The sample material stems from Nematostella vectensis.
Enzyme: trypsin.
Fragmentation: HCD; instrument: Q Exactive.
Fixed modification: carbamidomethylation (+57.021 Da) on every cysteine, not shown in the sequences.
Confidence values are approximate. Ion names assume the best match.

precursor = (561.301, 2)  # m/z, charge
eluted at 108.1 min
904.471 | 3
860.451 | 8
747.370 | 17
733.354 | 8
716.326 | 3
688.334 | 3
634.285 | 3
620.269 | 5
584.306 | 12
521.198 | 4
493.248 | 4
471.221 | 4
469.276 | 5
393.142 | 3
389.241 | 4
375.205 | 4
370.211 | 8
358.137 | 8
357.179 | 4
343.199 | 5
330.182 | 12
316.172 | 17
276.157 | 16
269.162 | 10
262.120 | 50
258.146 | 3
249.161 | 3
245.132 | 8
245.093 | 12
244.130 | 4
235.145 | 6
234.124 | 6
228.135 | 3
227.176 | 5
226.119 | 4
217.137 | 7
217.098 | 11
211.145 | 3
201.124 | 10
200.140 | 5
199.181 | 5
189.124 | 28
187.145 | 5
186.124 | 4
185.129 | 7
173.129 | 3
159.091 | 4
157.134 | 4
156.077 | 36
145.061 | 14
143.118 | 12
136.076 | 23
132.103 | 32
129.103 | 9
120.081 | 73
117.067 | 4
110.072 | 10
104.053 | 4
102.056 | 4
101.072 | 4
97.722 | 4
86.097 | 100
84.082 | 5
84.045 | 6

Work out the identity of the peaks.
| m/z | ion |
|---|---|
| 132.103 | y1 |
| 189.124 | y2 |
| 276.157 | y3 |
| 389.241 | y4 |
| 620.269 | b5 |
| 733.354 | b6 |
| 258.146 | y3-H2O |
| 245.132 | b2-H2O |
| 716.326 | b6-NH3 |
| 235.145 | a2 |
| 357.179 | int(DQI) |
| 358.137 | int(NDQ) |
| 393.142 | int(YND) |
| 471.221 | int(NDQI) |
| 521.198 | int(YNDQ) |
| 84.045 | immonium Q-NH3 |
| 86.097 | immonium L/I |
| 101.072 | immonium Q |
| 136.076 | immonium Y |

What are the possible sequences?
VYNDQIISGL 99%

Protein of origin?
Rho GDP-dissociation inhibitor 3 (NEMVEDRAFT_v1g170702, A7SHH6), residues 118 to 127.

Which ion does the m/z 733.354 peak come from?
The peak at m/z 733.354 is the ion b6, which here means the first 6 residues (VYNDQI), charge 1+.

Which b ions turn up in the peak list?
b5 and b6.

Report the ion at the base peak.
The ion immonium L/I accounts for m/z 86.097: the immonium ion of leucine or isoleucine.